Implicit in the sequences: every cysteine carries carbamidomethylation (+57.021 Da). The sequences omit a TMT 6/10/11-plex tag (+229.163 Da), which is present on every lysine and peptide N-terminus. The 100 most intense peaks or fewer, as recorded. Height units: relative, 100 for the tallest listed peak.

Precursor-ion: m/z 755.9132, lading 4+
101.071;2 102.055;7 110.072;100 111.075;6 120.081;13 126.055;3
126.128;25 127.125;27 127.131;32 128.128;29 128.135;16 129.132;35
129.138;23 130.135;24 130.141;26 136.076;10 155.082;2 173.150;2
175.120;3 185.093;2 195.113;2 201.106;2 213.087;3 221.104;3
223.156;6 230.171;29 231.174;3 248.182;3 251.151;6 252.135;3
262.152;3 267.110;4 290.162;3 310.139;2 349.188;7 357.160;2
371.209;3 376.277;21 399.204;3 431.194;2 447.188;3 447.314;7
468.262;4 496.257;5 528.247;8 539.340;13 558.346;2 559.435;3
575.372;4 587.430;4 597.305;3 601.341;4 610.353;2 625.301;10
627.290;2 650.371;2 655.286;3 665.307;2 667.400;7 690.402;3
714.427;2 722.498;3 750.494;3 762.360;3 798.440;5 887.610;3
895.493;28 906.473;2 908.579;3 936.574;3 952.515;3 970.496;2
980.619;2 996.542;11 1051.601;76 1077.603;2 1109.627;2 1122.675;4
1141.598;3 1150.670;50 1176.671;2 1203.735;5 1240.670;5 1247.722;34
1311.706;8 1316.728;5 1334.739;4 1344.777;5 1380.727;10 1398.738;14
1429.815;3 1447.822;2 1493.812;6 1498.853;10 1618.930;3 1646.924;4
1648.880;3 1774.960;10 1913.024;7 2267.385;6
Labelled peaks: 376.277 y(1)+ +K | 539.340 y(2)+ +Y | 667.400 y(3)+ +Q | 798.440 y(4)+ +M | 895.493 y(5)+ +P | 996.542 y(6)+ +T | 1109.627 y(7)+ +I | 587.430 b(1)+ +K | 750.494 b(2)+ +Y | 936.574 b(3)+ +W | 1051.601 b(4)+ +D | 1150.670 b(5)+ +V | 1247.722 b(6)+ +P | 1344.777 b(7)+ +P | 1498.853 b(9)+ +PG | 1774.960 b(11)+ +FE | 650.371 y(3)-NH3+ | 559.435 a(1)+ | 722.498 a(2)+ | 908.579 a(3)+ | 1122.675 a(5)+ | 155.082 internal-PG | 195.113 internal-PP | 223.156 internal-HI-CO | 251.151 internal-HI | 252.135 internal-PPG | 267.110 internal-EH | 349.188 internal-PPPG | 357.160 internal-PMQ | 399.204 internal-PPGF | 431.194 internal-PGFE | 496.257 internal-PPPGF | 528.247 internal-PPGFE | 625.301 internal-PPPGFE | 665.307 internal-PPGFEH | 101.071 Q immonium | 102.055 E immonium | 110.072 H immonium | 120.081 F immonium | 136.076 Y immonium | 230.171 whole tag | 126.128 reporter ion | 127.125 reporter ion | 127.131 reporter ion | 128.128 reporter ion | 128.135 reporter ion | 129.132 reporter ion | 129.138 reporter ion | 130.135 reporter ion | 130.141 reporter ion | 111.075 H immonium M+1 | 231.174 whole tag M+1
Hits:
#1 KYWDVPPPGFEHITPMQYK, 99%
Calculated monoisotopic mass: 3019.6239 Da; Backbone bonds with an ion: 16 of 18; Protein's organism: Homo sapiens; Order not fixed by the main ion series: P8-G9, F10-E11

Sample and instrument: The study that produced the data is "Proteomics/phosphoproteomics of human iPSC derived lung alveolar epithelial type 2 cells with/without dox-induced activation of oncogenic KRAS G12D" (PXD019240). The sample originates from Homo sapiens. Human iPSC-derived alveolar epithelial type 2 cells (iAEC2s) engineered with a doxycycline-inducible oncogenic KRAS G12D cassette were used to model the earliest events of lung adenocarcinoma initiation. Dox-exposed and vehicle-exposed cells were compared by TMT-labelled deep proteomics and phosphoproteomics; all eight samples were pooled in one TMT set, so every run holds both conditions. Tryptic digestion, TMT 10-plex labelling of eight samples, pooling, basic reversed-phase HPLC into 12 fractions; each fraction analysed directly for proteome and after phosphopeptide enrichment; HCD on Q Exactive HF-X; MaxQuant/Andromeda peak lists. Recorded for this sample: strain: iPSC line with NKX2-1 GFP and SFTPC tdTomato reporters; material: iPSC-derived alveolar epithelial type 2 cells; genotype: doxycycline-inducible KRAS G12D in AAVS1; extract: whole proteome; tmt mix: doxycycline vs vehicle. The protein sample was treated with trypsin for digestion. The experiment used Q Exactive HF-X as its mass spectrometer. Fragment m/z values are singly charged equivalents where a charge could be assigned, and as recorded otherwise.